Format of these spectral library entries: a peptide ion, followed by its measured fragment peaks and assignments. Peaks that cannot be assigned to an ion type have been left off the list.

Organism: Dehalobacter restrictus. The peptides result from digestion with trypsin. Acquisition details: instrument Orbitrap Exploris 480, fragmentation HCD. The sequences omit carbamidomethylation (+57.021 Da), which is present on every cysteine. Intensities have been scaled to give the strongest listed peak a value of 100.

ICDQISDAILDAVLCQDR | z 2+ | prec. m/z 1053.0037
171.113/7 "int(AV)"
175.119/28 "y(1)"
201.124/11 "int(IS)"
244.094/16 "int(DQ)"
246.128/10 "a(2)"
274.122/34 "b(2)"
276.065/16 "int(CD)"
357.176/13 "int(DQI)"
387.187/8 "int(ISDA)"
389.149/24 "b(3)"
404.124/50 "int(CDQ)"
418.204/8 "y(3)"
500.180/7 "b(4)-NH3"
517.207/55 "b(4)"
578.235/34 "y(4)"
602.296/16 "a(5)"
630.289/19 "b(5)"
691.320/54 "y(5)"
790.391/28 "y(6)"
814.338/6 "b(7)-H2O"
861.424/62 "y(7)"
885.377/9 "b(8)-H2O"
903.389/14 "b(8)"
976.453/51 "y(8)"
1089.535/87 "y(9)"
1202.622/39 "y(10)"
1273.659/37 "y(11)"
1388.686/31 "y(12)"
1475.714/100 "y(13)"
1588.795/17 "y(14)"
1831.892/10 "y(16)"
How sure: 99%

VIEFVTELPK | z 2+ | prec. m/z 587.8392
120.081/2 "immonium F"
129.102/3 "y(1)-H2O"
147.113/5 "y(1)"
183.113/1 "int(VT-H2O)"
185.165/100 "a(2)"
201.123/2 "int(VT)"
213.087/2 "int(TE-H2O)"
213.160/35 "b(2)"
215.139/5 "int(IE-CO)"
219.150/2 "int(FV-CO)"
226.155/6 "y(2)-H2O"
231.098/6 "int(TE)"
243.135/8 "int(IE)"
244.166/38 "y(2)"
247.144/2 "int(FV)"
249.124/4 "int(EF-CO)"
277.119/7 "int(EF)"
312.156/3 "int(VTE-H2O)"
330.165/2 "int(VTE)"
342.203/8 "b(3)"
344.182/5 "int(TEL)"
357.250/12 "y(3)"
358.178/3 "int(EFV-H2O)"
376.186/5 "int(EFV)"
390.203/3 "int(IEF)"
443.250/3 "int(VTEL)"
461.275/2 "a(4)"
468.280/1 "y(4)-H2O"
477.235/8 "int(EFVT)"
486.292/7 "y(4)"
489.271/3 "b(4)"
686.408/15 "y(6)"
833.476/22 "y(7)"
944.506/5 "y(8)-H2O"
962.519/37 "y(8)"
1075.605/4 "y(9)"
How sure: 95%

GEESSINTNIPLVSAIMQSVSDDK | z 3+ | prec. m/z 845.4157
129.102/19 "y(1)-H2O"
147.113/17 "y(1)"
159.077/24 "a(2)"
183.149/39 "int(IP-CO)"
187.071/42 "b(2)"
201.124/11 "int(SI)"
211.144/60 "int(IP)"
216.098/27 "int(NT)"
228.134/12 "int(IN)"
260.107/12 "int(MQ)"
262.140/27 "y(2)"
272.161/11 "int(SAI)"
310.212/24 "int(PLV)"
316.114/14 "b(3)"
330.142/11 "int(NTN)"
377.166/14 "y(3)"
443.225/20 "int(INTN)"
464.199/52 "y(4)"
468.283/10 "int(PLVSA)"
563.267/22 "y(5)"
585.254/11 "b(6)-H2O"
650.299/72 "y(6)"
760.347/12 "y(7)-H2O"
761.332/36 "y(7)-NH3"
778.359/41 "y(7)"
909.397/100 "y(8)"
915.377/10 "b(9)-NH3"
932.396/14 "b(9)"
1022.480/58 "y(9)"
1027.471/22 "b(10)-H2O"
1028.454/26 "b(10)-NH3"
1045.476/57 "b(10)"
1093.518/28 "y(10)"
1180.552/73 "y(11)"
1255.620/18 "b(12)"
1279.623/26 "y(12)"
1489.753/39 "y(14)"
How sure: 99%